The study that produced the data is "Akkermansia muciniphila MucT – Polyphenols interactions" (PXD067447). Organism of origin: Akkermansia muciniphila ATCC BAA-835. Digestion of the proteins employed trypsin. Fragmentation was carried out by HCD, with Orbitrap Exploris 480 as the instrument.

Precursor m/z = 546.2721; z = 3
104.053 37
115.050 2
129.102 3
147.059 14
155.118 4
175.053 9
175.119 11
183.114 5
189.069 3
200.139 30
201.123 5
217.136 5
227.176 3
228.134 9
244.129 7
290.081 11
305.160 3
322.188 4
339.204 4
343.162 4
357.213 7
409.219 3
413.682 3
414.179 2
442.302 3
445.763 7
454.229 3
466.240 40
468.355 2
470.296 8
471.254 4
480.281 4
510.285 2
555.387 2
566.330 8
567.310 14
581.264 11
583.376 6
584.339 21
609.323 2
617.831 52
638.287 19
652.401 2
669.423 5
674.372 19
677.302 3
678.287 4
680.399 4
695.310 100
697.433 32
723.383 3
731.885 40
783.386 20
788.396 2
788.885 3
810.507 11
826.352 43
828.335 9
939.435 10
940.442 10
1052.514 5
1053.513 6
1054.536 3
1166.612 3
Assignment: ACDITNEGFRELLR (0.90)
Mods: none
Precursor error: -5.7 ppm
Matched intensity: 27%
From protein: Xaa-Pro aminopeptidase (Amuc_1106, B2UR47)
Residues: 188-201
Organism: Akkermansia muciniphila
Peak identities: 147.06 [a2], 175.05 [b2], 175.12 [y1], 290.08 [b3], 445.76 [y7 2+], 510.29 [y8 2+], 567.31 [y9 2+], 609.32 [y10-NH3 2+], 617.83 [y10 2+], 674.37 [y11 2+], 731.89 [y12 2+], 783.39 [y13 2+]
Probably mixed in: NIDKLIIMGGDGSFR/3 at m/z 545.96, with 228.13 [b2], 322.19 [y2], 343.16 [b3], 409.22 [y3], 466.24 [y4], 471.25 [b4], 581.26 [y5], 584.34 [b5], 638.29 [y6], 695.31 [y7], 810.51 [b7], 826.35 [y8], 939.44 [y9], 1052.51 [y10]